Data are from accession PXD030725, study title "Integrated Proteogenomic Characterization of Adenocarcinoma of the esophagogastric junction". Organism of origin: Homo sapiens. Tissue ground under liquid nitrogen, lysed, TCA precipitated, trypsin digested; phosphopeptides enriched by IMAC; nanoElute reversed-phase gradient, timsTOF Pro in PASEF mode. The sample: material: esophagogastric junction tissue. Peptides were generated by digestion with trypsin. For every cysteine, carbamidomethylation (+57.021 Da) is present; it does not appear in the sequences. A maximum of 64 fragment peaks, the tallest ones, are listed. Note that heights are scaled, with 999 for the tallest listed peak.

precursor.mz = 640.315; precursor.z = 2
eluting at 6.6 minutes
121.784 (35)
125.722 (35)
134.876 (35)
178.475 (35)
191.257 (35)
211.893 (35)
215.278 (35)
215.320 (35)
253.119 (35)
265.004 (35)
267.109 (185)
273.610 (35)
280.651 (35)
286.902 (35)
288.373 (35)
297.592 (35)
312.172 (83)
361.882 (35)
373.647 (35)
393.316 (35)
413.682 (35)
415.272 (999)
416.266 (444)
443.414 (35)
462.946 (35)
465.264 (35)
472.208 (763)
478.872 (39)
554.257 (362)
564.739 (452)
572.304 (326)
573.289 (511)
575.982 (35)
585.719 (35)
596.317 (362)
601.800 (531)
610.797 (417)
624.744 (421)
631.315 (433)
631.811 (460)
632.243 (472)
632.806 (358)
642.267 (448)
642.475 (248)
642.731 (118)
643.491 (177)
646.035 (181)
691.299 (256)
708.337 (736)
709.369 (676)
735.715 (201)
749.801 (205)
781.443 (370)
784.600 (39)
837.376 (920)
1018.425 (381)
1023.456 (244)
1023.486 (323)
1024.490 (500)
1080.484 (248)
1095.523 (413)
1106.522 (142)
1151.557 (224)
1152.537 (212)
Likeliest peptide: KGASVEHVCHR
ID confidence: 99%
Monoisotopic mass: 1278.6251 Da
Backbone bonds with an ion: 7 of 10
Source protein: Developmentally-regulated GTP-binding protein 2 (DRG2, P55039)
Taxon: Homo sapiens
Observed mass: 1278.615 Da
Matched peaks: 312.172 = y2, 472.208 = y3, 554.257 = y4-NH3, 572.304 = b6, 631.315 = prec-H2O++, 631.811 = prec-NH3++, 691.299 = y5-NH3, 708.337 = y5, 709.369 = b7, 837.376 = y6, 1023.486 = y8, 1151.557 = y10